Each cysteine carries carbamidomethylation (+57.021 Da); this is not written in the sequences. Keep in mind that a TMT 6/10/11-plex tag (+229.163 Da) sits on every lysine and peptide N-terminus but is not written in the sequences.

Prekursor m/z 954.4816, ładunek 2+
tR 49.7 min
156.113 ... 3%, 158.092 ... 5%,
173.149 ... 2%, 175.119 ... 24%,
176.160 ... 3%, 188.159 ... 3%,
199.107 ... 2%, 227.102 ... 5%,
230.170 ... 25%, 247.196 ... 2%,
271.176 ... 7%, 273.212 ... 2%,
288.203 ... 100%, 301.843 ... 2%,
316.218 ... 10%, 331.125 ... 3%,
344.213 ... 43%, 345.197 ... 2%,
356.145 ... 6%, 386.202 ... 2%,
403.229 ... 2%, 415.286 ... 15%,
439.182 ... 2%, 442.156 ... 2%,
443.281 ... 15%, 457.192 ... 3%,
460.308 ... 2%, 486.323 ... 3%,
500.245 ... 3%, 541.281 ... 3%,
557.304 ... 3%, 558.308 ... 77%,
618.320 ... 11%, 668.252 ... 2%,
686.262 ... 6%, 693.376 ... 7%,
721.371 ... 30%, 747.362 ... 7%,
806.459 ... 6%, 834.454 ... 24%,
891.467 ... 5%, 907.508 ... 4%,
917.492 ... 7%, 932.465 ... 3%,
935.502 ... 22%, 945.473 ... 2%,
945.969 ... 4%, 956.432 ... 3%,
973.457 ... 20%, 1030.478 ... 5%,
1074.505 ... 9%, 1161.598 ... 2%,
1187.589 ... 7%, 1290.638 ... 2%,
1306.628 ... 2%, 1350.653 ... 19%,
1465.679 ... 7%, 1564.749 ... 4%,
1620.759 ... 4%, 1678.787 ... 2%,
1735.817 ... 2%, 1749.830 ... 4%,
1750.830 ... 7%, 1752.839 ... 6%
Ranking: {"NVDYLTPEETNDLR": "confident"}
Calculated mass: 1906.9475 Da
Intensity explained: 89%
Cleavages seen: 11 of 13
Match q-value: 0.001
Source protein: Hemocyanin type 1 (A0A7R6RYX0)
Precursor neutral mass: 1906.949 Da
Peak assignments:
y(1)-NH3	158.092
y(1)	175.119
int TP	199.107
int PE	227.102
whole tag	230.170
y(2)-NH3	271.176
y(2)	288.203
a(1)	316.218
int TND	331.125
b(1)	344.213
int PEE	356.145
y(3)-NH3	386.202
y(3)	403.229
a(2)	415.286
b(2)	443.281
int TPEE	457.192
y(4)-NH3	500.245
b(3)-NH3	541.281
b(3)	558.308
y(5)	618.320
int PEETND	686.262
a(4)	693.376
b(4)	721.371
y(6)	747.362
a(5)	806.459
b(5)	834.454
a(6)	907.508
b(6)-H2O	917.492
b(6)	935.502
prec-H2O++	945.473
prec-NH3++	945.969
y(8)-NH3	956.432
y(8)	973.457
y(9)	1074.505
b(8)	1161.598
y(10)	1187.589
b(9)	1290.638
y(11)	1350.653
y(12)	1465.679
y(13)	1564.749
b(12)	1620.759

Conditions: The material is from Haliotis discus hannai. The sample: run type: fraction series; material: cerebral ganglion; time of day: 00:00 (group D) and 12:00 (group L) mixed in TMT set. Proteins were digested with trypsin. The fragmentation method was HCD, and the measurements were made on LTQ FT.